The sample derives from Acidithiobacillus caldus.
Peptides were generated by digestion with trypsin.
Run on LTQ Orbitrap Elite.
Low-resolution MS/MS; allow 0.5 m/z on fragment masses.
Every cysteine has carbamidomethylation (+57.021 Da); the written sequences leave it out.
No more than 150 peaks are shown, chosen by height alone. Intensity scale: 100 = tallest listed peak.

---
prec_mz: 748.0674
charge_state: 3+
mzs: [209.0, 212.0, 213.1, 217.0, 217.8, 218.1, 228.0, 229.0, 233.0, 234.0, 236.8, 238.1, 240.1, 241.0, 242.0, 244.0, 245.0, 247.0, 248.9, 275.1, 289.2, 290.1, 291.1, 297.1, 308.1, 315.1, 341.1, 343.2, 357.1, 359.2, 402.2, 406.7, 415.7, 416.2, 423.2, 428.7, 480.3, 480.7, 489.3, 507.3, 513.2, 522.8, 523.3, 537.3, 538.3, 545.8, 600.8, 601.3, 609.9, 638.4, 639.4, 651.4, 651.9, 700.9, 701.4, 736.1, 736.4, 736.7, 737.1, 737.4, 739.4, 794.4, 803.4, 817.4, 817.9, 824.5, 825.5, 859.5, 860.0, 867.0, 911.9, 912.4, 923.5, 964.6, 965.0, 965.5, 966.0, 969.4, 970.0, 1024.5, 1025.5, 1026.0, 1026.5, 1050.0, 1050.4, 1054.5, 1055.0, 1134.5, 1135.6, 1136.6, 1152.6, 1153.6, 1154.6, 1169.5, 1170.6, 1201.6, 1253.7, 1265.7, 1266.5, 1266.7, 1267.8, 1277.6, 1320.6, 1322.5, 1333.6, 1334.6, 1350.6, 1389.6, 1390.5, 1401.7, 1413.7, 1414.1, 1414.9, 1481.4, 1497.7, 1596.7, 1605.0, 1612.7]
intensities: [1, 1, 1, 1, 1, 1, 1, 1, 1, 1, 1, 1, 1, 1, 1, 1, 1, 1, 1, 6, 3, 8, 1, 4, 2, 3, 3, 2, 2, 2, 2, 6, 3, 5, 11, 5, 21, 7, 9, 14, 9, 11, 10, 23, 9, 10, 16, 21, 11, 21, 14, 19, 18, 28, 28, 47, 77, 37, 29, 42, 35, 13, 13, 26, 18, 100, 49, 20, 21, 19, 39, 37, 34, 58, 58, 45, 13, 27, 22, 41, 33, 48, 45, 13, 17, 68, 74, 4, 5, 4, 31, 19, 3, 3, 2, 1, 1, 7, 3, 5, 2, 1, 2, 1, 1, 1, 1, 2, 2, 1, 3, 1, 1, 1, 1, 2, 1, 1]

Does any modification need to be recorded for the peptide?
No modifications to list.

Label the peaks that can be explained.
y3 +GAK 275.1 | y5 +FD 537.3 | y6 +T 638.4 | y7 +V 737.4 | y8 +S 824.5 | y9 +V 923.5 | y10 +T 1024.5 | y10^2 513.2 | y11 +Q 1152.6 | y12 +I 1265.7 | y16^2 859.5 | y18^2 +PI 964.6 | b3 +EGK 315.1 | b8^2 416.2 | b9^2 +F 489.3 | b10^2 +I 545.8 | b11^2 +Q 609.9 | b15^2 803.4 | y11-H2O 1134.5 | y11-NH3 1135.6 | b3-H2O 297.1 | b5-H2O 507.3 | b11-H2O^2 600.8 | b12-H2O^2 651.4 | b13-H2O^2 700.9 | y5+i 538.3 | y8+i 825.5 | y10+i 1025.5 | y11-NH3+i 1136.6 | y11+i 1153.6 | y12+i 1266.5

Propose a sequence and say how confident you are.
- EGKPIPAHFIQTVSVTFDGAK - very strong

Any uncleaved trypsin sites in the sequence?
No.

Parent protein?
Thiosulfate oxidation carrier complex protein SoxZ (BAE27_09550, A0A1E7YWF7), residues 41 to 61; number of other genes with the same peptide: 1.